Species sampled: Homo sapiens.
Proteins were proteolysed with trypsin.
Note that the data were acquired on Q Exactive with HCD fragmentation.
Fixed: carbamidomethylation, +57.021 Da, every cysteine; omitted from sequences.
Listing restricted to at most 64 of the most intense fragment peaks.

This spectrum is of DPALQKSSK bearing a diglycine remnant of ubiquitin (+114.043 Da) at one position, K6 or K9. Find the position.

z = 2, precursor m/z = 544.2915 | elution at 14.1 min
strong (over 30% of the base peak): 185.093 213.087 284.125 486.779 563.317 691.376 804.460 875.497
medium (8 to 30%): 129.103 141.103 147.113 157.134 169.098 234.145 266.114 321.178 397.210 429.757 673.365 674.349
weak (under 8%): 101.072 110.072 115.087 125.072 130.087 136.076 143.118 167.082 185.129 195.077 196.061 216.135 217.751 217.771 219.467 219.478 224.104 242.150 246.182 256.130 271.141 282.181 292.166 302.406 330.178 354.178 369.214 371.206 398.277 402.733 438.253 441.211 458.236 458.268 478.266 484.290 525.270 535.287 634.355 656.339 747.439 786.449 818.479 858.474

The modification resides on K6; written in full, DPALQK[GG]SSK. On the basis of y1 at 147.113, y2 at 234.145 and y3 at 321.178, the site that fits is K6, not K9.

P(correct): 99%
Peak identities: imm Q = 101.072; y1-H2O = 129.103; y1-NH3 = 130.087; int PA-CO = 141.103; y1 = 147.113; int AL-CO = 157.134; int PA = 169.098; a2 = 185.093; int AL = 185.129; b2-H2O = 195.077; b2 = 213.087; y2-H2O = 216.135; y2 = 234.145; int LQ = 242.150; a3 = 256.130; b3-H2O = 266.114; int PAL = 282.181; b3 = 284.125; y3 = 321.178; int K[GG]S = 330.178; a4 = 369.214; int QK[GG] = 371.206; b4 = 397.210; y6^2 = 402.733; y7^2 = 438.253; int QK[GG]S = 458.236; y8-NH3^2 = 478.266; int LQK[GG] = 484.290; y8^2 = 486.779; b5 = 525.270; parent-H2O^2 = 535.287; y4 = 563.317; y5-H2O = 673.365; y5-NH3 = 674.349; y5 = 691.376; y6-H2O = 786.449; y6 = 804.460; y7-NH3 = 858.474; y7 = 875.497